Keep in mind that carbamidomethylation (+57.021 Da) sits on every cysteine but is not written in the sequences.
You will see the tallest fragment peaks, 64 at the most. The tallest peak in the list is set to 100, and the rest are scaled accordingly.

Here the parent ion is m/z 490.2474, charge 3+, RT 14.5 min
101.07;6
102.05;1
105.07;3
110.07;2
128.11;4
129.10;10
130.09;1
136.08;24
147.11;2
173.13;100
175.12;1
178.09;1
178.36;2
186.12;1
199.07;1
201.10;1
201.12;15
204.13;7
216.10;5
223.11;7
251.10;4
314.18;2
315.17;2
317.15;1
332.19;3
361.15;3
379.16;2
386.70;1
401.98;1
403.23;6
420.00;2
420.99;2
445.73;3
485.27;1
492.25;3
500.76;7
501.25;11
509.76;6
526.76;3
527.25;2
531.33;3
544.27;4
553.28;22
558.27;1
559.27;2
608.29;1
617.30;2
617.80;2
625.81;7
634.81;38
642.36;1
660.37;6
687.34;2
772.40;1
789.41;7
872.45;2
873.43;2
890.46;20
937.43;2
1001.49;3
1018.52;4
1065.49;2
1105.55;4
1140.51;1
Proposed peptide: SIYSQTEEKAQGK
Chance of being right: 0.99
Mods: none; Theoretical neutral mass: 1467.7205 Da; Matched intensity: 88%; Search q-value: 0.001; Protein: Semenogelin-1 (SEMG1, P04279); Taxon: Homo sapiens; Measured neutral mass: 1467.720 Da; Peptide ends: one end was not made by the enzyme; Residues whose order the peaks leave open: S1-I2, E8-K9
Marked peaks:
147.11 y1
204.13 y2
332.19 y3
403.23 y4
660.37 y6
789.41 y7
890.46 y8
445.73 y8^2
1018.52 y9
509.76 y9^2
1105.55 y10
553.28 y10^2
634.81 y11^2
201.12 b2
129.10 y1-H2O
130.09 y1-NH3
186.12 y2-H2O
314.18 y3-H2O
315.17 y3-NH3
642.36 y6-H2O
872.45 y8-H2O
873.43 y8-NH3
1001.49 y9-NH3
500.76 y9-H2O^2
501.25 y9-NH3^2
544.27 y10-H2O^2
625.81 y11-H2O^2
173.13 a2
216.10 int SQ
223.11 int YS-CO
251.10 int YS
317.15 int SQT
361.15 int YSQ-H2O
379.16 int YSQ
492.25 int IYSQ
101.07 imm(Q)
102.05 imm(E)
136.08 imm(Y)

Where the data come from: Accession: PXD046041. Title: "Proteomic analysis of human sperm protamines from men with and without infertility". Sampled organism(s): Homo sapiens. Recorded for this sample: material: sperm; extract: acid-extracted protamines, gel bands of protamine 1 and 2. The protease used was trypsin. Which instrument? Orbitrap Fusion Lumos.